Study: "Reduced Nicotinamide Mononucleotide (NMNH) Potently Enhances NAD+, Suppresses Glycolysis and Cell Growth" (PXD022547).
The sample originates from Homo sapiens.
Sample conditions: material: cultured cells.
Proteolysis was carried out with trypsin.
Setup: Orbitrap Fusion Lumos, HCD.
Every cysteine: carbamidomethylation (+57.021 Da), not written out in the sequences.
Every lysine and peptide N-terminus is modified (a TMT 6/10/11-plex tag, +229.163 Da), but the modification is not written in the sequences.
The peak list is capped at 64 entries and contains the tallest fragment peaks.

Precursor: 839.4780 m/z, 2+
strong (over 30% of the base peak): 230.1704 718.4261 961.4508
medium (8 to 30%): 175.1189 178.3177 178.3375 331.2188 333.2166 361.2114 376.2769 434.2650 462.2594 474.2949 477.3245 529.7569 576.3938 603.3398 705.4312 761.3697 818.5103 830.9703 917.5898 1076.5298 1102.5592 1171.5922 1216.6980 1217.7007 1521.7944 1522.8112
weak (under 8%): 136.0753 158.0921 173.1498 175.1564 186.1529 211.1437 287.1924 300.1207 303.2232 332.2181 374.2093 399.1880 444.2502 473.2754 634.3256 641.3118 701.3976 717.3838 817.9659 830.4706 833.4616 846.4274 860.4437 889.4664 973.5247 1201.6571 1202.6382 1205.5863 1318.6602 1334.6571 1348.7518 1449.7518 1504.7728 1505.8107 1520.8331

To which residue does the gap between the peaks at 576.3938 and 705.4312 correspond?
It works out to 129.0374, which fits glutamate (E) (residue mass 129.0426).

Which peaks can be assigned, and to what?
376.2769 is y1 +K | 477.3245 is y2 +T | 576.3938 is y3 +V | 705.4312 is y4 +E | 818.5103 is y5 +L | 917.5898 is y6 +V | 1216.6980 is y9 +PSD | 331.2188 is b1 +T | 462.2594 is b2 +M | 761.3697 is b5 +PSD | 860.4437 is b6 +V | 973.5247 is b7 +L | 1102.5592 is b8 +E | 444.2502 is b2-H2O | 303.2232 is a1 | 434.2650 is a2 | 830.4706 is precursor-H2O²⁺ | 830.9703 is precursor-NH3²⁺ | 300.1207 is PSD internal | 399.1880 is PSDV internal | 641.3118 is PSDVLE internal | 230.1704 is cleaved tag | 1217.7007 is y9+i

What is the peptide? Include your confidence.
TMPSDVLEVTK
Estimated probability: 0.99
Other contenders: none in contention

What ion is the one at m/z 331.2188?
m/z 331.2188 is assigned as b1, that is, the first residue (T), charge 1+.

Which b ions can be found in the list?
b1, b2, b5, b6, b7 and b8.

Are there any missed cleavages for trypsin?
There are none.